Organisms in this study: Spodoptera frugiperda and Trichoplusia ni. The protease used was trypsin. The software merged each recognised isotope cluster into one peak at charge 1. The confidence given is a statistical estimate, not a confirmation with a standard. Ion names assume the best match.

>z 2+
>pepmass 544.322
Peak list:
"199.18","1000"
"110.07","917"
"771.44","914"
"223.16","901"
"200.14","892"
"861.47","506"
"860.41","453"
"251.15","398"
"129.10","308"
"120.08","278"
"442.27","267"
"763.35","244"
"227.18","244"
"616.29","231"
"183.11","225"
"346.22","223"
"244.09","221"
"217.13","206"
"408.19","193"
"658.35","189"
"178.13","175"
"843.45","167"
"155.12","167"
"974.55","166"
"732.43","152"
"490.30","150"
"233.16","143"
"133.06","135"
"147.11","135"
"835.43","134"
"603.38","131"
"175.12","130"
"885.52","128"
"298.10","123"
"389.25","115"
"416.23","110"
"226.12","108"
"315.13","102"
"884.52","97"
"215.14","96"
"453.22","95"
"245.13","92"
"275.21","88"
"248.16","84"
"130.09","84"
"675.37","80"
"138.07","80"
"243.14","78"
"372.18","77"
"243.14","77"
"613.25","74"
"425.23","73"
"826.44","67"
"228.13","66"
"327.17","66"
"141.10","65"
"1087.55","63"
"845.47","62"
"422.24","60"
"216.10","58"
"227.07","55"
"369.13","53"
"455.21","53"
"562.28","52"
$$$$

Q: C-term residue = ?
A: Lysine [K].

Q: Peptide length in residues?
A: Length: 9 residues.

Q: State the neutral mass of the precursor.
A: By the relation M = (m/z − 1.00728) × 2, M is 1086.629 Da.

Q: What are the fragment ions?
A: {"147.11": "y1", "275.21": "y2", "389.25": "y3", "490.30": "y4", "603.38": "y5", "732.43": "y6", "861.47": "y7", "974.55": "y8", "227.18": "b2", "129.10": "y1-18", "130.09": "y1-17", "843.45": "y7-18", "422.24": "y7-18(2+)", "199.18": "a2", "372.18": "internal-IEE"}

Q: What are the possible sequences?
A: IIEELTNKK
Confidence in the match: 99%
Could also be: none in contention